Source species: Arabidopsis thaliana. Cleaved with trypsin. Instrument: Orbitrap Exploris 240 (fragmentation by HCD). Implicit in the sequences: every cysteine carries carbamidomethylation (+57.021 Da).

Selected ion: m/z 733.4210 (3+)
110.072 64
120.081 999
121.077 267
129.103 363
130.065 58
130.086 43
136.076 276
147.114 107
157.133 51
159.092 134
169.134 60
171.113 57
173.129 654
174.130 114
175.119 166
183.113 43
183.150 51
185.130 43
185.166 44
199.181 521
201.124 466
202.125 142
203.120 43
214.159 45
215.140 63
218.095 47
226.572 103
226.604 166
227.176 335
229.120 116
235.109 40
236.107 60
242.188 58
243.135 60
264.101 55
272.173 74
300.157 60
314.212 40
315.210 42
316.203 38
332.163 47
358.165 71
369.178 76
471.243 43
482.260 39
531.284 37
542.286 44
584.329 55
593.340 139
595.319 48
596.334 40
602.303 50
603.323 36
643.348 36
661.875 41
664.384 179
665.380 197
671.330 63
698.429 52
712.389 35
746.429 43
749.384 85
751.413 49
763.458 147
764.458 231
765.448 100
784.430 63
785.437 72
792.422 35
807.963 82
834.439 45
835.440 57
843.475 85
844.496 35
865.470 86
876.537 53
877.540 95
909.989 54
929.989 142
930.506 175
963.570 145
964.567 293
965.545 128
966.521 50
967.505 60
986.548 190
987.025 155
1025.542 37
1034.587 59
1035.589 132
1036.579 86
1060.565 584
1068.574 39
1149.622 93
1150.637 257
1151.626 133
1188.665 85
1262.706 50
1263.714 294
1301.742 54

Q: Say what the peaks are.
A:
- 120.081: imm. F
- 1060.565: y9
- 199.181: a2
- 227.176: b2
- 986.548: y17^2+
- 175.119: y1
- 929.989: y16^2+
- 865.470: y15^2+
- 749.384: y6
- 1188.665: y10
- 807.963: y14^2+
- 272.173: y2
- 358.165: internal-IED
- 300.157: internal-DLA
- 584.329: b5
- 1301.742: y11
- 602.303: y5
- 751.413: y13^2+
- 482.260: y8^2+

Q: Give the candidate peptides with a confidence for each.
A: LLIEDLAELKPTIFCAVPR
Probability correct: 0.99
Probably mixed in: TVIDASLVAGFTIR, charge 2, m/z 731.92; its peaks: b2 201.124, y5 593.340, y6 664.384, y8 876.537, y9 963.570